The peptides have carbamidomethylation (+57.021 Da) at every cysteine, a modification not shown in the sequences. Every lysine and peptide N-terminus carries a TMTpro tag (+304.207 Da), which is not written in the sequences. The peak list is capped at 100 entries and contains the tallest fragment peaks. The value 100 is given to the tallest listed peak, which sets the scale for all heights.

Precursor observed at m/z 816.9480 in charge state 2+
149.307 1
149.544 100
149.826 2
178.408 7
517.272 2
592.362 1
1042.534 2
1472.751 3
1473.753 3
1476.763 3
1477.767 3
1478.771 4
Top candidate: SLSPAAVADNVER
Posterior probability: 0.60
Could also be: nothing close
Observed mass: 1631.881 Da
Peak assignments:
y4 517.27
b3 592.36

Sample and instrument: The sample material stems from Homo sapiens. The sample: strain: HCT116; material: cell lysate; extract: soluble fraction after 48-58 °C heat gradient; multiplexed treatments: water control, O-acetyl-ADP-ribose, ADP-ribose, nicotinamide, NAD, AMP (1 mM each). The digesting enzyme was trypsin. Instrument: Orbitrap Fusion Lumos, HCD.